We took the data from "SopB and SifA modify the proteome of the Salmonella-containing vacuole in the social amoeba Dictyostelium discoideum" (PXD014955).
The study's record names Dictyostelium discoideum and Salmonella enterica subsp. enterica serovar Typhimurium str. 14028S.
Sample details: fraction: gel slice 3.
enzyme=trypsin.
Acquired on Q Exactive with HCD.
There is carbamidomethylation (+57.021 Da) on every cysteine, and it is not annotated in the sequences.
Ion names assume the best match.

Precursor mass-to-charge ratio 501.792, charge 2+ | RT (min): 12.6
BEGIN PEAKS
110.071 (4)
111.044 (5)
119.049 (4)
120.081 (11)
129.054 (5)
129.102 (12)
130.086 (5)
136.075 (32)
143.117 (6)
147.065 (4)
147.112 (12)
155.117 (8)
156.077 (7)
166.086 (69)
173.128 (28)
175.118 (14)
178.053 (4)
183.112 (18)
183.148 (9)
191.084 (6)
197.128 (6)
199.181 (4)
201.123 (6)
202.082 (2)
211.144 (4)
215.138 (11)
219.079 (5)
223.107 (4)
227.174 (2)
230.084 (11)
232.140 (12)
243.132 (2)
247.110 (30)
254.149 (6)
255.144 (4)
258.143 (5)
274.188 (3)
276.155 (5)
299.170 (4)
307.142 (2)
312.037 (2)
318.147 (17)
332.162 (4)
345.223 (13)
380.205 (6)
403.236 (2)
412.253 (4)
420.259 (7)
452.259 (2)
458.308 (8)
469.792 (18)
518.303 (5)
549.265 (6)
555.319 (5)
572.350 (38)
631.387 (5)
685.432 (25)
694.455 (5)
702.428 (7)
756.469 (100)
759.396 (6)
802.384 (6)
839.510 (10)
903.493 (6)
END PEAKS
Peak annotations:
m/z 175.118: y1
m/z 232.140: y2
m/z 345.223: y3
m/z 458.308: y4
m/z 572.350: y5
m/z 685.432: y6
m/z 756.469: y7
m/z 452.259: y8^2
m/z 247.110: b2
m/z 318.147: b3
m/z 555.319: y5-NH3
m/z 839.510: y8-CH4SO
m/z 420.259: y8-CH4SO^2
m/z 183.112: b2-CH4SO
m/z 254.149: b3-CH4SO
m/z 469.792: p-CH4SO^2
m/z 299.170: AIN internal
m/z 332.162: M(+15.99)AI internal
m/z 412.253: AINI internal
Peptide: VM(+15.99)AINILGR
Confidence: 99%
PTMs: oxidation on M2
Molecular formula: C43H79N13O12S
Explained intensity: 48%
Bond coverage: 8 of 8
Source protein: AP-1 complex subunit gamma (ap1g1, Q8I8U2)
Residues: 305-313
Neutral mass: 1001.569 Da
Order not fixed by the main ion series: none